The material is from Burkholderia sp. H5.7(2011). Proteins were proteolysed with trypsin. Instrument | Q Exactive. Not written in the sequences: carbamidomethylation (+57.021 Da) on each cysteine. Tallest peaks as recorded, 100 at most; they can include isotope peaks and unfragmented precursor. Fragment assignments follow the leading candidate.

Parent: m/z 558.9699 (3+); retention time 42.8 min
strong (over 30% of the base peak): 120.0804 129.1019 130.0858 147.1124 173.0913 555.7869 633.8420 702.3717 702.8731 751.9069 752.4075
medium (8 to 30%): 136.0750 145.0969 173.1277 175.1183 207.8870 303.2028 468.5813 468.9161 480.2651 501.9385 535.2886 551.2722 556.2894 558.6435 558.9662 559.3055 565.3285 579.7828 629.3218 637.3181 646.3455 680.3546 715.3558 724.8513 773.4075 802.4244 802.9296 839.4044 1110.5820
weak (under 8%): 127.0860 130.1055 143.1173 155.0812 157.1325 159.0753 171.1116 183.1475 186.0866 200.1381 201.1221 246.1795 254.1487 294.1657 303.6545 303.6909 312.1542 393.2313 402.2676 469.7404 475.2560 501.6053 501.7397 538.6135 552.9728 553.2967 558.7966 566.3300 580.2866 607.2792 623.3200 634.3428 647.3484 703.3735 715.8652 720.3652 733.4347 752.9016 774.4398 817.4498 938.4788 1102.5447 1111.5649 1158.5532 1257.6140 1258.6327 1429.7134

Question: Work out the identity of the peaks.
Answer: y1 at 147.1124, y2 at 246.1795, y3 at 303.2028, y4 at 402.2676, y6 at 680.3546, y11(2+) at 633.8420, y12(2+) at 702.3717, y12(3+) at 468.5813, y13(2+) at 751.9069, y13(3+) at 501.6053, y14(2+) at 802.4244, y14(3+) at 535.2886, b2 at 173.0913, b10(2+) at 555.7869, b11(2+) at 637.3181, b13 at 1429.7134, b13(2+) at 715.3558, y1-18 at 129.1019, y1-17 at 130.0858, b2-18 at 155.0812, b3-18 at 254.1487, a2 at 145.0969, parent-18(3+) at 552.9728, parent-17(3+) at 553.2967, parent(3+) at 558.9662, int. TV-28 at 173.1277, int. TV at 201.1221, int. HR at 294.1657, int. VHR at 393.2313, imm(Y) at 136.0750, y1-18 iso1 at 130.1055, y12(3+) iso1 at 468.9161, b10(2+) iso1 at 556.2894, parent(3+) iso1 at 559.3055, y11(2+) iso1 at 634.3428, y12(2+) iso1 at 702.8731, y12(2+) iso2 at 703.3735, y13(2+) iso1 at 752.4075, y14(2+) iso1 at 802.9296

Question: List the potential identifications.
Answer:
* ATVHRPGYLDYVGVK - 95%
* ATVHPRGYLDYVGVK - 5%